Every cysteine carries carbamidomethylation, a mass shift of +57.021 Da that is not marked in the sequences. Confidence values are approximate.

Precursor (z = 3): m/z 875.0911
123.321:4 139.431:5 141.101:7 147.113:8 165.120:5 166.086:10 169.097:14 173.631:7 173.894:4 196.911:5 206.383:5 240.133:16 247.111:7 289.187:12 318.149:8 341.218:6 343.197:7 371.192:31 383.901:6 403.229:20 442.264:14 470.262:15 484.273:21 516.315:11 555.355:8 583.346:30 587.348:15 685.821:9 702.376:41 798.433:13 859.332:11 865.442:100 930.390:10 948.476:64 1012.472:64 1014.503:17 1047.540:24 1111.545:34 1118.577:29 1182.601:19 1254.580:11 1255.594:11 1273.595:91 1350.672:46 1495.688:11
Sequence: VGVDVISQSEGSDPAAVM(+15.99)YDAINAAK
Match probability: 0.99
Elemental formula: C111H179N29O42S | Error: +1.2 ppm | Intensity explained: 83% | Backbone bonds with an ion: 15 of 25 | Observed mass: 2622.251 Da | Stretches of unproven order: V1-D4, S7-Q8, S9-E10, G11-D13, P14-A16
Peak assignments: 147.113 -> y1; 289.187 -> y3; 403.229 -> y4; 516.315 -> y5; 587.348 -> y6; 702.376 -> y7; 865.442 -> y8; 1012.472 -> y9; 1111.545 -> y10; 1350.672 -> y13; 371.192 -> b4; 470.262 -> b5; 583.346 -> b6; 798.433 -> b8; 1014.503 -> b10; 1273.595 -> b13; 948.476 -> y9-64; 1047.540 -> y10-64; 1118.577 -> y11-64; 1495.688 -> b16-17; 343.197 -> a4; 442.264 -> a5; 141.101 -> int(PA-28); 169.097 -> int(PA); 240.133 -> int(PAA); 247.111 -> int(VM(+15.99)); 318.149 -> int(AVM(+15.99))

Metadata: Organism of origin: Staphylococcus aureus. Digestion protease: trypsin. Which instrument? Orbitrap Fusion Lumos.